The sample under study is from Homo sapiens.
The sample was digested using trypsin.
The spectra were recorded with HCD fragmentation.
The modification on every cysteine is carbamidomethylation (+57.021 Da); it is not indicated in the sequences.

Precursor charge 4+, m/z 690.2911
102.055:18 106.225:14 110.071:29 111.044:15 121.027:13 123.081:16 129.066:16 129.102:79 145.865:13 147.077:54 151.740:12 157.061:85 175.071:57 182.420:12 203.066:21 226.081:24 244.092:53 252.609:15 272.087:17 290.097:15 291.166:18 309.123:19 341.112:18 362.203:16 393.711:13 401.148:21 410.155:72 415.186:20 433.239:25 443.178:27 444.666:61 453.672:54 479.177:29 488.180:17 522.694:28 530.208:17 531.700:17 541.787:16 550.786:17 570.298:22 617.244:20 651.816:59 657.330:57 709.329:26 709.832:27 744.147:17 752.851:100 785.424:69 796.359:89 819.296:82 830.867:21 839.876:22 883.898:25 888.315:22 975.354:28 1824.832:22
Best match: (-17.03)-QGHHSSSDSSSSSSDSDTDVKSHAAGSK (confidence 99%)
Modifications: cyclisation to pyroglutamate on the N-terminus
Calculated mass: 2757.1346 Da
Matched intensity: 80%
Organism: Homo sapiens
Neutral mass: 2757.135 Da
Residues the ladder does not order: Q1-H4, S7-D8, S16-D17, T18-V20, G26-K28
Interpreted peaks:
110.07	imm. H
129.07	int. AG
129.10	y1-H2O
147.08	int. SS-CO
157.06	int. SS-H2O
175.07	int. SS
203.07	int. SD
272.09	int. SSD-H2O
290.10	int. SSD
291.17	y3
309.12	b6^2
362.20	y4
401.15	b8-H2O^2
410.16	b8^2
415.19	a4
433.24	y5
443.18	b4
444.67	b9-H2O^2
453.67	b9^2
488.18	b10-H2O^2
530.21	b5
531.70	b11-H2O^2
541.79	y11-H2O^2
550.79	y11^2
570.30	y6
617.24	b6
651.82	y13^2
657.33	y7
709.33	y14^2
709.83	y14^2 M+1
752.85	y15^2
785.42	y8
796.36	y16^2
819.30	b8
830.87	y17-H2O^2
839.88	y17^2
888.32	b9-H2O
975.35	b10-H2O